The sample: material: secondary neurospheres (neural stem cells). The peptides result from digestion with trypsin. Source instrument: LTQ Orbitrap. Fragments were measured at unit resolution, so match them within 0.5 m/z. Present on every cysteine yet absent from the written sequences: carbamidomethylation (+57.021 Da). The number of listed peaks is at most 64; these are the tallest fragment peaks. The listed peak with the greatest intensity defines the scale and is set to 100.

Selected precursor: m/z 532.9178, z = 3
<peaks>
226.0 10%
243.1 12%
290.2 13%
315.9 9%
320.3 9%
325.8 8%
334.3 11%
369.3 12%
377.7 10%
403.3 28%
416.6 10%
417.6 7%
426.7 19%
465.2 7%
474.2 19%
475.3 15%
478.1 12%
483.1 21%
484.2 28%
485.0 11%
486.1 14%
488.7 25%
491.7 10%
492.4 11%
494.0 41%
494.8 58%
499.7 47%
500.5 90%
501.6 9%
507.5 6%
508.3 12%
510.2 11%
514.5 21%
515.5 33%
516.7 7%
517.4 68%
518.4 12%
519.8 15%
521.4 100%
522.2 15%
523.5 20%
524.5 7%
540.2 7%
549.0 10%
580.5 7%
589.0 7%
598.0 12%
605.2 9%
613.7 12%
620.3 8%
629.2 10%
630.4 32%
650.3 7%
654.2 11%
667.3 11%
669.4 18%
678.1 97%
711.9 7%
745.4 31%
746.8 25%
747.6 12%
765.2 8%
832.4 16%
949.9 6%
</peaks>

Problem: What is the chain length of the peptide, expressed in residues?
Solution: Its length is 13 residues.

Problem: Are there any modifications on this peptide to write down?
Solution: Yes, specifically phosphorylation on S5.

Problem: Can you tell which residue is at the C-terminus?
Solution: Arginine, i.e. R.

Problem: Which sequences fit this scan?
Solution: NQKNS[Phospho]LSDLNIDR, probability 99%

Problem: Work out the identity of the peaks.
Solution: 243.1: b2 or b4^2, 290.2: y2, 315.9: y5^2, 334.3: b6-98^2, 377.7: b7-98^2, 403.3: y3, 416.6: y7^2, 426.7: b7^2, 484.2: b8^2, 491.7: b9-98^2, 500.5: prec-98^3, 517.4: y4, 518.4: y4 isotope, 549.0: b10-98^2, 589.0: b10-18^2, 598.0: b10^2, 630.4: y5, 667.3: b6-98, 678.1: y11^2, 711.9: b12^2, 745.4: y6, 832.4: y7